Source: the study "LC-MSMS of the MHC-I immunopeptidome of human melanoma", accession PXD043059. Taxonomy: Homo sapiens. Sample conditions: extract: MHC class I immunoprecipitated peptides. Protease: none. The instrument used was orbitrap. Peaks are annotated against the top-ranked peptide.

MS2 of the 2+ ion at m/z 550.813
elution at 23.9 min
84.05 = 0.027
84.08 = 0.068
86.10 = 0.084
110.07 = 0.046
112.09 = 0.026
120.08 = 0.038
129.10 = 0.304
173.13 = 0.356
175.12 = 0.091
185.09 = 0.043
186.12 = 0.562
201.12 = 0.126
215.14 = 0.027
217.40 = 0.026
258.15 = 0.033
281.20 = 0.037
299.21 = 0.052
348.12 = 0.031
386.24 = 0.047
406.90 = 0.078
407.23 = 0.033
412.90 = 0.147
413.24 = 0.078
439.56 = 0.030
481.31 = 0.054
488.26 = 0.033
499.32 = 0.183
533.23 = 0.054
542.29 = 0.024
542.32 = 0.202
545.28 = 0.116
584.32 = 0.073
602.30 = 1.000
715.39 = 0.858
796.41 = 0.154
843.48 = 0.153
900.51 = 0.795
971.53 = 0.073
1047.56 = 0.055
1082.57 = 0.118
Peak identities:
175.12	y1 +R
488.26	y4 +AQN
545.28	y5 +G
602.30	y6 +G
715.39	y7 +I
843.48	y8 +K
900.51	y9 +G
201.12	b2 +SI
258.15	b3 +G
386.24	b4 +K
499.32	b5 +I
481.31	b5-18
173.13	a2
186.12	int(GK)
299.21	int(IGK)
84.05	Imm-Q-17
84.08	Imm-K-17
86.10	Imm-L/I
112.09	Imm-R-17
Peptide: SIGKIGGAQNR (confident, 99%)
Mods: none; Chemical formula: C45H81N17O15; Monoisotopic mass: 1099.6098 Da; Matched intensity: 74%; Bonds covered: 7 of 10; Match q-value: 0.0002; Order not fixed by the main ion series: S1-I2, A8-N10